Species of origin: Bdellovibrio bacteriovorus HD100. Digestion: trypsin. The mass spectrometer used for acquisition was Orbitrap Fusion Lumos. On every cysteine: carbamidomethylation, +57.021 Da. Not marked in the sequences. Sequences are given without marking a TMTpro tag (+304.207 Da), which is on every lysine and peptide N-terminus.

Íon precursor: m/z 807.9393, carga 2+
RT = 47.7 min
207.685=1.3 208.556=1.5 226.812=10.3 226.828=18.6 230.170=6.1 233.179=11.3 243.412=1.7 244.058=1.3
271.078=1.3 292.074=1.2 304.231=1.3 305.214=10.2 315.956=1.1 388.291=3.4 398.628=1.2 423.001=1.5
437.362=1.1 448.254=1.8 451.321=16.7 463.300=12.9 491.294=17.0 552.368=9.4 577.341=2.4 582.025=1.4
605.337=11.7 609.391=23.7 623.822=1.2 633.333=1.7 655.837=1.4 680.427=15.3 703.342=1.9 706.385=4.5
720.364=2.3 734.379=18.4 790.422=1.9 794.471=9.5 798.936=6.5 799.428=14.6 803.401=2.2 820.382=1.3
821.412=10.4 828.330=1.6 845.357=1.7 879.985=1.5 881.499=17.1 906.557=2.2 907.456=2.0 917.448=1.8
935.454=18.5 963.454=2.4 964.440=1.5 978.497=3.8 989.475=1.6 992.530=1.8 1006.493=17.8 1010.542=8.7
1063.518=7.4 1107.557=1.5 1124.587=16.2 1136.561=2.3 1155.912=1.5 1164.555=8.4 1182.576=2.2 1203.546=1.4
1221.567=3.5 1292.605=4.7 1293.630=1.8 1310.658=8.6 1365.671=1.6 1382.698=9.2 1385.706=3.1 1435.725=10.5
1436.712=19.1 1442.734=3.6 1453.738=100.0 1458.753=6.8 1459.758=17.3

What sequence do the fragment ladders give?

With a charge of 2+, the precursor at m/z 807.9393 amounts to 1613.864 Da as a neutral molecule.

Here is the y series, read from the C-terminus and starting from water plus a proton (19.018):
y1 451.321: +432.303 = K(+304.21)
y2 552.368: +101.047 = T
y3 609.391: +57.023 = G
y4 680.427: +71.036 = A
y5 794.471: +114.044 = N
y6 881.499: +87.028 = S
y7 1010.542: +129.043 = E
y8 1124.587: +114.045 = N
Final y -> MH+: 490.28 = W with the terminal +304.21

b ions read from the N-terminal end; the starting point is a proton (1.007):
b1 491.294: +490.287 = W with the terminal +304.21
b2 605.337: +114.043 = N
b3 734.379: +129.042 = E
b4 821.412: +87.033 = S
b5 935.454: +114.042 = N
b6 1006.493: +71.039 = A
b7 1063.518: +57.025 = G
b8 1164.555: +101.037 = T
Gap between the last b ion and the whole peptide (MH+, less water): 432.31 = K(+304.21)

Matched peptide: WNESNAGTK. Calculated mass: 1613.866 Da.

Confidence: 0.99
Annotation:
- y1, 451.321
- y2, 552.368
- y3, 609.391
- y4, 680.427
- y5, 794.471
- y6, 881.499
- y7, 1010.542
- y8, 1124.587
- b1, 491.294
- b2, 605.337
- b3, 734.379
- b4, 821.412
- b5, 935.454
- b6, 1006.493
- b7, 1063.518
- b8, 1164.555
- y7-H2O, 992.530
- y8-NH3, 1107.557
- b4-H2O, 803.401
- b5-H2O, 917.448
- a1, 463.300
- a2, 577.341
- a3, 706.385
- a5, 907.456
- a6, 978.497
- a8, 1136.561
- parent-H2O++, 798.936
- parent-NH3++, 799.428
- cleaved tag, 305.214